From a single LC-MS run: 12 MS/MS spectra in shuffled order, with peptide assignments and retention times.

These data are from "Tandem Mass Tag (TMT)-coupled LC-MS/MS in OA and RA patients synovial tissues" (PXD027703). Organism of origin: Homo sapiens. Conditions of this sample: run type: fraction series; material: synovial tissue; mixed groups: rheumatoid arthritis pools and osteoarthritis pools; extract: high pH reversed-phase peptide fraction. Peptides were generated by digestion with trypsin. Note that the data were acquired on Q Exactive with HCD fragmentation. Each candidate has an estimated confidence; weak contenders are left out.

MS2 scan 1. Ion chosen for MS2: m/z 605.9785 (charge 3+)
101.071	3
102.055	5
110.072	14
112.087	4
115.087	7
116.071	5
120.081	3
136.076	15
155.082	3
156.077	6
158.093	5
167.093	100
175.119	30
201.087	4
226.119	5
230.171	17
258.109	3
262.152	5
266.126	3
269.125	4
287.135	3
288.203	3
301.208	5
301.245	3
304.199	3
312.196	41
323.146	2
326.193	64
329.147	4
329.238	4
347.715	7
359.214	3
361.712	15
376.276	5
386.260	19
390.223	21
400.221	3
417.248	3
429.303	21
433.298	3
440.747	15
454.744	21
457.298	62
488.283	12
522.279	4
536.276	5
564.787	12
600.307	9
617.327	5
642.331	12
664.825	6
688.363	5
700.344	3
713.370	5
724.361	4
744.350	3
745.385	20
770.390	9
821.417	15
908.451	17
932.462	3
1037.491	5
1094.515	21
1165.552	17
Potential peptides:
* [+229.1629]-APEDAGPQPGSYEIR: 0.90
Fragment matches:
| m/z | ion |
|---|---|
| 101.071 | imm. Q |
| 102.055 | imm. E |
| 112.087 | imm. R-NH3 |
| 136.076 | imm. Y |
| 158.093 | y1-NH3 |
| 175.119 | y1 |
| 230.171 | whole tag |
| 288.203 | y2 |
| 301.208 | b1 |
| 400.221 | y3-NH3 |
| 417.248 | y3 |
| 642.331 | b4 |
| 713.370 | b5 |
| 724.361 | y6 |
| 770.390 | b6 |
| 821.417 | y7 |
RT: 25.3 min

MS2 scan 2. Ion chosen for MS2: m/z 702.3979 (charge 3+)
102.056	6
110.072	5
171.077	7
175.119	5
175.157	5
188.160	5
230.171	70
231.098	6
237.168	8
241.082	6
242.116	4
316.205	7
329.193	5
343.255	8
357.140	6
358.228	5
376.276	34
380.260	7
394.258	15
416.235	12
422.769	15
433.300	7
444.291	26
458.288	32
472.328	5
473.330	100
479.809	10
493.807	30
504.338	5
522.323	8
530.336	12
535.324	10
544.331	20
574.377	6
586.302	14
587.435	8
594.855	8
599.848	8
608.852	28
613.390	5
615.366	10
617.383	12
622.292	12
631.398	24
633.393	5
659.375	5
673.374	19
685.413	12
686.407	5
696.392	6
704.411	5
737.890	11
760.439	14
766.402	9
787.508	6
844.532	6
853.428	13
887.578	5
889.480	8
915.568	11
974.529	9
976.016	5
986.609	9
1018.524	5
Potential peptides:
* [+229.1629]-K[+229.1629]AEGAATEEEGTPK[+229.1629]: 0.99
Fragment matches:
| m/z | ion |
|---|---|
| 102.056 | imm. E |
| 230.171 | whole tag |
| 231.098 | int. TE |
| 237.168 | y2^2 |
| 316.205 | y4^2 |
| 376.276 | y1 |
| 394.258 | b3^2 |
| 422.769 | b4^2 |
| 458.288 | b5^2 |
| 473.330 | y2 |
| 493.807 | b6^2 |
| 535.324 | b7-H2O^2 |
| 544.331 | b7^2 |
| 574.377 | y3 |
| 587.435 | b1 |
| 599.848 | b8-H2O^2 |
| 608.852 | b8^2 |
| 613.390 | y4-H2O |
| 631.398 | y4 |
| 673.374 | b9^2 |
| 696.392 | parent-H2O^3 |
| 737.890 | b10^2 |
| 760.439 | y5 |
| 766.402 | b11^2 |
| 787.508 | b3 |
| 844.532 | b4 |
| 887.578 | a5 |
| 889.480 | y6 |
| 915.568 | b5 |
| 986.609 | b6 |
| 1018.524 | y7 |
RT: 17.9 min

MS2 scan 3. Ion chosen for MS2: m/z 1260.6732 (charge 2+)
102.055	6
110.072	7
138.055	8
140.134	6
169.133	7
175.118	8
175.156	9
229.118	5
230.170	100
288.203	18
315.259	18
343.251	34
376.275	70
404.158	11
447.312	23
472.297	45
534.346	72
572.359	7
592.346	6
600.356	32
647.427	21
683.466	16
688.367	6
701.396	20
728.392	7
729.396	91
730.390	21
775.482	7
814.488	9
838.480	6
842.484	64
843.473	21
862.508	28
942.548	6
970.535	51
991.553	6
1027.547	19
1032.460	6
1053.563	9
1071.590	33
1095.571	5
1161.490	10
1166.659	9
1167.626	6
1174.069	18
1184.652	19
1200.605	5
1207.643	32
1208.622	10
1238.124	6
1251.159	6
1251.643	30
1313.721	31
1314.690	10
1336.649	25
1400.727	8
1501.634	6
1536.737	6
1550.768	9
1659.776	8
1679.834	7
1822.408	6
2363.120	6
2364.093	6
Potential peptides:
* [+229.1629]-LEQEIQTLESEESQISAK[+229.1629]: 0.99
Fragment matches:
| m/z | ion |
|---|---|
| 102.055 | imm. E |
| 230.170 | whole tag |
| 315.259 | a1 |
| 343.251 | b1 |
| 376.275 | y1 |
| 447.312 | y2 |
| 472.297 | b2 |
| 534.346 | y3 |
| 572.359 | a3 |
| 600.356 | b3 |
| 647.427 | y4 |
| 729.396 | b4 |
| 775.482 | y5 |
| 814.488 | a5 |
| 842.484 | b5 |
| 862.508 | y6 |
| 942.548 | a6 |
| 970.535 | b6 |
| 991.553 | y7 |
| 1053.563 | b7-H2O |
| 1071.590 | b7 |
| 1166.659 | b8-H2O |
| 1167.626 | b8-NH3 |
| 1184.652 | b8 |
| 1207.643 | y9 |
| 1313.721 | b9 |
| 1400.727 | b10 |
RT: 54.8 min

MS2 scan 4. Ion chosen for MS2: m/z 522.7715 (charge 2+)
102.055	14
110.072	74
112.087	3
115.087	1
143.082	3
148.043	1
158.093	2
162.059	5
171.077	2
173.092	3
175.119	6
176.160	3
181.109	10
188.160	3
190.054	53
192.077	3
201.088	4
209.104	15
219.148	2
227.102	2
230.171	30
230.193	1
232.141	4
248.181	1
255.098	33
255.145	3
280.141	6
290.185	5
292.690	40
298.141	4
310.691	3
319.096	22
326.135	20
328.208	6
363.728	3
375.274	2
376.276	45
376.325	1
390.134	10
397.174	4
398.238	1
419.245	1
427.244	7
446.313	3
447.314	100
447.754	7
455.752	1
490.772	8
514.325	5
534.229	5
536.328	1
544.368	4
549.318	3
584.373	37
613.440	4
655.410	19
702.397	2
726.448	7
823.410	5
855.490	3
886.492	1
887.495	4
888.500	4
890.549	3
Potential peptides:
* [+42.0106]-M[+15.9949]EAAHAK[+229.1629]: 0.99
Fragment matches:
| m/z | ion |
|---|---|
| 102.055 | imm. E |
| 110.072 | imm. H |
| 115.087 | int. AA-CO |
| 143.082 | int. AA |
| 162.059 | a1 |
| 173.092 | int. EA-CO |
| 181.109 | int. AH-CO |
| 190.054 | b1 |
| 201.088 | int. EA |
| 209.104 | int. AH |
| 230.171 | whole tag |
| 255.098 | b2-CH4SO |
| 280.141 | int. AAH |
| 319.096 | b2 |
| 326.135 | b6-H2O^2 |
| 328.208 | y4^2 |
| 363.728 | y5^2 |
| 376.276 | y1 |
| 390.134 | b3 |
| 397.174 | b4-CH4SO |
| 419.245 | y6-H2O^2 |
| 447.314 | y2 |
| 490.772 | parent-CH4SO^2 |
| 534.229 | b5-CH4SO |
| 584.373 | y3 |
| 655.410 | y4 |
| 726.448 | y5 |
| 855.490 | y6 |
RT: 11.6 min

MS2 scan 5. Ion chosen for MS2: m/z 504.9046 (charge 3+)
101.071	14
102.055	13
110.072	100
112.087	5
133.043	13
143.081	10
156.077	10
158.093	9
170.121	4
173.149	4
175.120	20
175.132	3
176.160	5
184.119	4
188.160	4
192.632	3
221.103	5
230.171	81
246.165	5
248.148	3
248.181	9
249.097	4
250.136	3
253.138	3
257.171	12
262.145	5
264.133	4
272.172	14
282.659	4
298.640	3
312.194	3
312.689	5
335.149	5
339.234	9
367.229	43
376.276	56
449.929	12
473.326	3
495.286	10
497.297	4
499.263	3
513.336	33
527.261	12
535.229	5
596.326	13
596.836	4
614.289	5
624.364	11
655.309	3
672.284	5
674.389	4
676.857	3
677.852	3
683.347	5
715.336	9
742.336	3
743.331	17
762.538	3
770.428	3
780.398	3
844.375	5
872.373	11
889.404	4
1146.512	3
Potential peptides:
* [+229.1629]-HQC[+57.0215]SVHAEC[+57.0215]R: 0.99
Fragment matches:
| m/z | ion |
|---|---|
| 101.071 | imm. Q |
| 102.055 | imm. E |
| 110.072 | imm. H |
| 112.087 | imm. R-NH3 |
| 133.043 | imm. C(cam) |
| 158.093 | y1-NH3 |
| 175.120 | y1 |
| 184.119 | b1^2 |
| 230.171 | whole tag |
| 248.148 | b2^2 |
| 335.149 | y2 |
| 339.234 | a1 |
| 367.229 | b1 |
| 495.286 | b2 |
| 535.229 | y4 |
| 655.309 | b3 |
| 672.284 | y5 |
| 742.336 | b4 |
RT: 10.2 min

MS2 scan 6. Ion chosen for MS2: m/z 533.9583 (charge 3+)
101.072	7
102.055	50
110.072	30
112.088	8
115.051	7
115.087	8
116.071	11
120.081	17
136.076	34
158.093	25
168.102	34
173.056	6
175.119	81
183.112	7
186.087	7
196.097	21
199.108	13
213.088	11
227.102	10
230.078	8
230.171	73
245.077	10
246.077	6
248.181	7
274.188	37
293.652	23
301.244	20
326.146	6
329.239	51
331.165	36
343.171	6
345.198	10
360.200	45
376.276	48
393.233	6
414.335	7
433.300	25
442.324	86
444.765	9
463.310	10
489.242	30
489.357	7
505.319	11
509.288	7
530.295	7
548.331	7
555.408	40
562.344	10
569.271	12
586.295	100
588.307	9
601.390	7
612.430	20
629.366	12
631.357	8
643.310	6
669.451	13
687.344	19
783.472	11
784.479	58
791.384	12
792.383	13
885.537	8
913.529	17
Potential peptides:
* [+229.1629]-VLIGGDETPEGQR: 0.99
Fragment matches:
| m/z | ion |
|---|---|
| 101.072 | imm. Q |
| 102.055 | imm. E |
| 112.088 | imm. R-NH3 |
| 115.051 | int. GG |
| 158.093 | y1-NH3 |
| 173.056 | int. GD |
| 175.119 | y1 |
| 186.087 | int. GQ |
| 199.108 | int. TP |
| 227.102 | int. PE |
| 230.078 | int. GGD |
| 230.171 | whole tag |
| 245.077 | int. DE |
| 293.652 | y5^2 |
| 301.244 | a1 |
| 329.239 | b1 |
| 343.171 | y3-NH3 |
| 360.200 | y3 |
| 442.324 | b2 |
| 489.242 | y4 |
| 555.408 | b3 |
| 569.271 | y5-NH3 |
| 586.295 | y5 |
| 612.430 | b4 |
| 669.451 | b5 |
| 687.344 | y6 |
| 784.479 | b6 |
| 913.529 | b7 |
RT: 26.4 min

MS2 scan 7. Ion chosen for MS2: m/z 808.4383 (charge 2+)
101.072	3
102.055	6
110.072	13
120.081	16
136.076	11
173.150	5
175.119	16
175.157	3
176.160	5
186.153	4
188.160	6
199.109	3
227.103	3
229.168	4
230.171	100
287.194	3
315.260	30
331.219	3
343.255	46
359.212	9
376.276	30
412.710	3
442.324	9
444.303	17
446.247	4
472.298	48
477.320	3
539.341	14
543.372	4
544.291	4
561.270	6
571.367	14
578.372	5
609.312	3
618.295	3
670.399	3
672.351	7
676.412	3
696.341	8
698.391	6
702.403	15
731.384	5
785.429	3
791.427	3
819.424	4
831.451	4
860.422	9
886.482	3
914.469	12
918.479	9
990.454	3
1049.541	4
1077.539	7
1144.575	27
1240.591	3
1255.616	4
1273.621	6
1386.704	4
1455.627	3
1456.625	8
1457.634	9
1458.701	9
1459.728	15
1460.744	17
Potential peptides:
* [+229.1629]-LEPESEYYK[+229.1629]: 0.99
Fragment matches:
| m/z | ion |
|---|---|
| 102.055 | imm. E |
| 136.076 | imm. Y |
| 199.109 | int. EP-CO |
| 227.103 | int. EP |
| 230.171 | whole tag |
| 315.260 | a1 |
| 343.255 | b1 |
| 376.276 | y1 |
| 444.303 | a2 |
| 472.298 | b2 |
| 539.341 | y2 |
| 670.399 | a4 |
| 698.391 | b4 |
| 702.403 | y3 |
| 785.429 | b5 |
| 831.451 | y4 |
| 914.469 | b6 |
| 918.479 | y5 |
| 1049.541 | a7 |
| 1077.539 | b7 |
| 1144.575 | y7 |
| 1240.591 | b8 |
| 1255.616 | y8-H2O |
| 1273.621 | y8 |
RT: 30.9 min

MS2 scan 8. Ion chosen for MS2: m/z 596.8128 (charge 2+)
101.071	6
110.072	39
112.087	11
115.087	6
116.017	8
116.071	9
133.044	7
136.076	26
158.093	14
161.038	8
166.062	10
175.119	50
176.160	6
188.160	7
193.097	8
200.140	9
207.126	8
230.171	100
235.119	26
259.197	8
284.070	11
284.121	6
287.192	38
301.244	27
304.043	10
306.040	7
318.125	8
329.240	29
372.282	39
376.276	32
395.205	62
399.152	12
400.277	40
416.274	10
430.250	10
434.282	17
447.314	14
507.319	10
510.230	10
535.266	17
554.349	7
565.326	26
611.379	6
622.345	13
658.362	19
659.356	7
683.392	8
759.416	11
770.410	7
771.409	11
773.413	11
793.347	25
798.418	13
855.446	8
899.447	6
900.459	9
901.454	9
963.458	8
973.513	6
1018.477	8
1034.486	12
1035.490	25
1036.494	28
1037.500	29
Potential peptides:
* [+229.1629]-GIPGEDGYR: 0.99
Fragment matches:
| m/z | ion |
|---|---|
| 112.087 | imm. R-NH3 |
| 136.076 | imm. Y |
| 158.093 | y1-NH3 |
| 175.119 | y1 |
| 230.171 | whole tag |
| 259.197 | a1 |
| 287.192 | b1 |
| 372.282 | a2 |
| 395.205 | y3 |
| 399.152 | int. PGED |
| 400.277 | b2 |
| 510.230 | y4 |
| 554.349 | b4 |
| 683.392 | b5 |
| 793.347 | y7 |
| 798.418 | b6 |
| 855.446 | b7 |
RT: 20.4 min

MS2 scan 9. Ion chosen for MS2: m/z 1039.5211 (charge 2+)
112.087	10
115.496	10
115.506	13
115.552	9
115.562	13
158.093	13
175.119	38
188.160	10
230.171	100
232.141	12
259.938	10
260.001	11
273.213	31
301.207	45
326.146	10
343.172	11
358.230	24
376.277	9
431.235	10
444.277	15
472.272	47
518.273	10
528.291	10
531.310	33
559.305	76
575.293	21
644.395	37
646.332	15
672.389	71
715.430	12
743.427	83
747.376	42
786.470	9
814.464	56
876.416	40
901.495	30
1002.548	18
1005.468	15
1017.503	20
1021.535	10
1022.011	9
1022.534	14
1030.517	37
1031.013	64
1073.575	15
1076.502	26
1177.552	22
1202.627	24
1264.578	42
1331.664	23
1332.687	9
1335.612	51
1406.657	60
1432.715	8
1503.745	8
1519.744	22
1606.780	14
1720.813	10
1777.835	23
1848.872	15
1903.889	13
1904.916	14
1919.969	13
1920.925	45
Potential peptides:
* [+229.1629]-AGNSLAASTAEETAGSAQGR: 0.99
Fragment matches:
| m/z | ion |
|---|---|
| 112.087 | imm. R-NH3 |
| 158.093 | y1-NH3 |
| 175.119 | y1 |
| 230.171 | whole tag |
| 232.141 | y2 |
| 273.213 | a1 |
| 301.207 | b1 |
| 343.172 | y3-NH3 |
| 358.230 | b2 |
| 431.235 | y4 |
| 444.277 | a3 |
| 472.272 | b3 |
| 518.273 | y5 |
| 531.310 | a4 |
| 559.305 | b4 |
| 575.293 | y6 |
| 644.395 | a5 |
| 646.332 | y7 |
| 672.389 | b5 |
| 715.430 | a6 |
| 743.427 | b6 |
| 747.376 | y8 |
| 786.470 | a7 |
| 814.464 | b7 |
| 876.416 | y9 |
| 901.495 | b8 |
| 1002.548 | b9 |
| 1005.468 | y10 |
| 1030.517 | parent-H2O^2 |
| 1031.013 | parent-NH3^2 |
| 1073.575 | b10 |
| 1076.502 | y11 |
| 1177.552 | y12 |
| 1202.627 | b11 |
| 1264.578 | y13 |
| 1331.664 | b12 |
| 1335.612 | y14 |
| 1406.657 | y15 |
| 1432.715 | b13 |
| 1503.745 | b14 |
| 1519.744 | y16 |
| 1606.780 | y17 |
| 1720.813 | y18 |
| 1777.835 | y19 |
RT: 22.4 min

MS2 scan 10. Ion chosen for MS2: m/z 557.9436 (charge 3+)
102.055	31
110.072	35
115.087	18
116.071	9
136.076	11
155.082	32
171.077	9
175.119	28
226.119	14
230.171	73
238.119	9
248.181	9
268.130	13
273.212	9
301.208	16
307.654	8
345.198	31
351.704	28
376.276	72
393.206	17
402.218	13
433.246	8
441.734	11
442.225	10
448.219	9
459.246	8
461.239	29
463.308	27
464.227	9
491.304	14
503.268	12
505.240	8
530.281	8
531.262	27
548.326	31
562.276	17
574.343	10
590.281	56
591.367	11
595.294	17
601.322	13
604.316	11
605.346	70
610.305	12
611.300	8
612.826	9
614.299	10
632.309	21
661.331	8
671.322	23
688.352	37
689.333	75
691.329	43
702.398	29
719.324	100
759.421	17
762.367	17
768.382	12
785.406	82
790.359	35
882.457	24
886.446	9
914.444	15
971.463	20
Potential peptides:
* [+229.1629]-AC[+57.0215]EEAPPSAAHFR: 0.99
Fragment matches:
| m/z | ion |
|---|---|
| 102.055 | imm. E |
| 110.072 | imm. H |
| 175.119 | y1 |
| 230.171 | whole tag |
| 273.212 | a1 |
| 301.208 | b1 |
| 393.206 | y7^2 |
| 433.246 | a2 |
| 441.734 | y8^2 |
| 459.246 | y3 |
| 461.239 | b2 |
| 464.227 | int. PSAAH |
| 530.281 | y4 |
| 590.281 | b3 |
| 601.322 | y5 |
| 671.322 | y6-NH3 |
| 688.352 | y6 |
| 691.329 | a4 |
| 719.324 | b4 |
| 762.367 | a5 |
| 768.382 | y7-NH3 |
| 785.406 | y7 |
| 790.359 | b5 |
| 882.457 | y8 |
RT: 19.2 min

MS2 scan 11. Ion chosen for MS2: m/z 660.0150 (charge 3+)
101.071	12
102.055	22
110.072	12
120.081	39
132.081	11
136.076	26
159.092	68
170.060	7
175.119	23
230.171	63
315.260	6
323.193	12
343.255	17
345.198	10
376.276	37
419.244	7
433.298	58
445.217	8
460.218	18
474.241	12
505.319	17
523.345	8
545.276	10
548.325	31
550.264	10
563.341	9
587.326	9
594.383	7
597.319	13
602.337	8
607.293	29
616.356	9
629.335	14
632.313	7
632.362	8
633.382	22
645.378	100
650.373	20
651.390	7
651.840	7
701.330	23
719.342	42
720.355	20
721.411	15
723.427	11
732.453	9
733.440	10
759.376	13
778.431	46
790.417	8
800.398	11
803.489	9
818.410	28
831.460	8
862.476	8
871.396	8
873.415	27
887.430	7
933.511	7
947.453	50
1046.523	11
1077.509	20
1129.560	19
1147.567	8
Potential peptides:
* [+229.1629]-DEASSVEVTWPDGK[+229.1629]: 0.99
Fragment matches:
| m/z | ion |
|---|---|
| 102.055 | imm. E |
| 159.092 | imm. W |
| 230.171 | whole tag |
| 323.193 | y4^2 |
| 345.198 | b1 |
| 376.276 | y1 |
| 433.298 | y2 |
| 474.241 | b2 |
| 545.276 | b3 |
| 548.325 | y3 |
| 632.313 | b4 |
| 645.378 | y4 |
| 701.330 | b5-H2O |
| 719.342 | b5 |
| 790.417 | a6 |
| 800.398 | b6-H2O |
| 818.410 | b6 |
| 831.460 | y5 |
| 947.453 | b7 |
| 1046.523 | b8 |
| 1129.560 | b9-H2O |
| 1147.567 | b9 |
RT: 36.6 min

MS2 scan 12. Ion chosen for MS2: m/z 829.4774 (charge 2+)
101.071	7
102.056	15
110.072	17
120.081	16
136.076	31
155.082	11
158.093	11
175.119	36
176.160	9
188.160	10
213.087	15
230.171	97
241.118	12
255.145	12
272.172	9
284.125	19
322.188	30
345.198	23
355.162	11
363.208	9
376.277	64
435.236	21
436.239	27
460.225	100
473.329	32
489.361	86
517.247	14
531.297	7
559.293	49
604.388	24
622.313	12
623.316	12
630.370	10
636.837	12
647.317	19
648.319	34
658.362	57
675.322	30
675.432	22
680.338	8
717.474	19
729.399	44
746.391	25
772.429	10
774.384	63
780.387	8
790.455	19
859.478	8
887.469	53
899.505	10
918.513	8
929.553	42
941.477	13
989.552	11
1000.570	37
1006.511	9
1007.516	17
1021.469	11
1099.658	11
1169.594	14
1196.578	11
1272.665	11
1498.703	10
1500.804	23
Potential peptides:
* [+229.1629]-DDVVAPDLDLK[+229.1629]: 0.99
Fragment matches:
| m/z | ion |
|---|---|
| 230.171 | whole tag |
| 284.125 | int. APD |
| 345.198 | b1 |
| 376.277 | y1 |
| 460.225 | b2 |
| 489.361 | y2 |
| 531.297 | a3 |
| 559.293 | b3 |
| 604.388 | y3 |
| 630.370 | a4 |
| 658.362 | b4 |
| 717.474 | y4 |
| 729.399 | b5 |
| 929.553 | y6 |
| 941.477 | b7 |
| 1099.658 | y8 |
| 1169.594 | b9 |
RT: 39.5 min